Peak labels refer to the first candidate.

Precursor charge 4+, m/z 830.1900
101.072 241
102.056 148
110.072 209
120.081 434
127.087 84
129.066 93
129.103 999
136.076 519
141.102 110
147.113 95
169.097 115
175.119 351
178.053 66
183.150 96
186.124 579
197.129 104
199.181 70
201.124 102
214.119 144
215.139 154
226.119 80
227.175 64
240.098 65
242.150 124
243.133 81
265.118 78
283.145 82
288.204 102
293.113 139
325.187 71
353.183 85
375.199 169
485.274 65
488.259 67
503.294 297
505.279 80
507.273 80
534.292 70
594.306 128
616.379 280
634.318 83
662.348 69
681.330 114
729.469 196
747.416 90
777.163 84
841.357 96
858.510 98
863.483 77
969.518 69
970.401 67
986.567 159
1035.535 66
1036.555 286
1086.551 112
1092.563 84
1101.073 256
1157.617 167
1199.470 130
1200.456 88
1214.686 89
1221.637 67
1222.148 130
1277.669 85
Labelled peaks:
186.124  a2
136.076  imm. Y
175.119  y1
503.294  y4
1036.555  y18^2
616.379  y5
1101.073  y19^2
101.072  imm. Q
729.469  y6
375.199  y3
1157.617  y20^2
986.567  y8
215.139  EL-CO internal
102.056  imm. E
214.119  b2
293.113  YE internal
1222.148  y21^2 iso1
242.150  LQ internal
858.510  y7
747.416  b6
1214.686  y10
1092.563  y19-NH3^2
634.318  b5
243.133  EL internal
505.279  b4
265.118  YE-CO internal
325.187  b3-NH3
199.181  IL-CO internal
534.292  KYEL internal
488.259  b4-NH3
1221.637  y21^2
227.175  IL internal
Top hit: NVKYELQQLEGSSDRILELDQELIKAER via the M+1 peak
Confidence in the match: 85%
Formula: C143H238N40O50
Monoisotopic mass: 3315.7310 Da
Explained intensity: 56%
Cleavages seen: 16 of 27
Protein: DNA repair protein RAD50 (RAD50, Q92878)
Organism: Homo sapiens
Measured neutral mass: 3316.731 Da (M+1 peak)
Order taken from the database: N1-V2, K3-Y4, G11-E18, L19-D20, A26-E27

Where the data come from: Material from Homo sapiens was analysed. Conditions of this sample: material: peripheral blood mononuclear cells; treatment: inflammatory stimulation plus dexamethasone; extract: nuclear proteins; method: Q Exactive LC-MS/MS. Enzyme: trypsin. Ion dissociation was performed by HCD.